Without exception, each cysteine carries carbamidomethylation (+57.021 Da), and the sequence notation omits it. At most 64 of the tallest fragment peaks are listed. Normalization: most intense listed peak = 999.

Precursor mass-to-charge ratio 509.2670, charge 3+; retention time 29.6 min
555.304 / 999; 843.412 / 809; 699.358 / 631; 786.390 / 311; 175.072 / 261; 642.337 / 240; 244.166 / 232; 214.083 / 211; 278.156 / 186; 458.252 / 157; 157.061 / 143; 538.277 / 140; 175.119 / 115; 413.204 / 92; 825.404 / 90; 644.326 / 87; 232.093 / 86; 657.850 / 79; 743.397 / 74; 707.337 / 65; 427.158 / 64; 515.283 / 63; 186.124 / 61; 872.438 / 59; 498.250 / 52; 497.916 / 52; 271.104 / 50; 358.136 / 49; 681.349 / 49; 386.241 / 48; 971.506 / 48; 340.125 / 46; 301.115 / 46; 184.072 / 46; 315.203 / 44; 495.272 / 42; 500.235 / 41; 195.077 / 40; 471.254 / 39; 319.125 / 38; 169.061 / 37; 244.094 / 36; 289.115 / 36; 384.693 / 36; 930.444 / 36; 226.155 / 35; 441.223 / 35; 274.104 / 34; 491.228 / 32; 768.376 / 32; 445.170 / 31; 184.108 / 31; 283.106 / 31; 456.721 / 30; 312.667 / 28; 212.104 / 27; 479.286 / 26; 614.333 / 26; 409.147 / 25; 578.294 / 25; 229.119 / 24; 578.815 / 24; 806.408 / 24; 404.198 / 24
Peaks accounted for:
244.166  y2 +PK
315.203  y3 +A
386.241  y4 +A
515.283  y5 +E
644.326  y6 +E
743.397  y7 +V
872.438  y8 +E
971.506  y9 +V
578.815  y11++ +GK
614.333  y12++ +A
657.850  y13++ +S
471.254  y14+++ +P
212.104  b2 +NP
226.155  y2-H2O
195.077  b2-NH3
184.108  a2
Rank 1: NPSAGKVEVEEAAPK
ID confidence: 0.90
Calculated mass: 1524.7784 Da
Explained intensity: 14%
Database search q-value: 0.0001
Probable co-eluting peptide: SSGSGSPPWR (2+, m/z 509.24): b2 175.072, y1 175.119, b3 232.093, b4 319.125, y3 458.252, y4 555.304, y5 642.337, y6 699.358, y7 786.390, y8 843.412, y9 930.444

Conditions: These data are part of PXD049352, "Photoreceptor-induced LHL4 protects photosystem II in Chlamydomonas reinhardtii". Source organism: Chlamydomonas reinhardtii. Protein cleavage by trypsin. Spectrometer: Orbitrap Exploris 480.